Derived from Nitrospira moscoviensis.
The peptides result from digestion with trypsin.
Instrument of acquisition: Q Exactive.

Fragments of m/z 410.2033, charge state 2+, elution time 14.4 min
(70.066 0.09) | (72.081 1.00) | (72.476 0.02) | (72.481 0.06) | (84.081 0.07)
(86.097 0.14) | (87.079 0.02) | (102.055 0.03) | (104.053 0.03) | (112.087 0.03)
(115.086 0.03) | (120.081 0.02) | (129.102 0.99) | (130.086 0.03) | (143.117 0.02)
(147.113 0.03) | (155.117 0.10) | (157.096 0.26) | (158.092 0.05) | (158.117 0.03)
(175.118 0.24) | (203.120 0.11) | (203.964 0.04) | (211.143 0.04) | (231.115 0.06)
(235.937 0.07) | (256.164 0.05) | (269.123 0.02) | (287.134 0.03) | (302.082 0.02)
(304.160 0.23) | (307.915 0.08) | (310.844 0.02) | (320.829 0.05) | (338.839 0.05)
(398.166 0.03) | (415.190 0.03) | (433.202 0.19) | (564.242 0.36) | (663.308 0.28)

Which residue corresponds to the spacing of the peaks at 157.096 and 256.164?
It works out to 99.068, which fits valine (V) (residue mass 99.068).

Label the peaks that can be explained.
y1 +R: 175.12
y2 +E: 304.16
y3 +E: 433.20
y4 +M: 564.24
y5 +V: 663.31
b2 +GV: 157.10
b3 +V: 256.16
y1-NH3: 158.09
y2-NH3: 287.13
y3-H2O: 415.19
a2: 129.10
int(VM-CO): 203.12
int(VM): 231.12
immonium V: 72.08
immonium E: 102.06
immonium M: 104.05
immonium R-NH3: 112.09

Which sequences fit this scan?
{"GVVMEER": 0.99}

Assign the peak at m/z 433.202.
It is y3 at m/z 433.202: the last 3 residues (EER), charge 1+.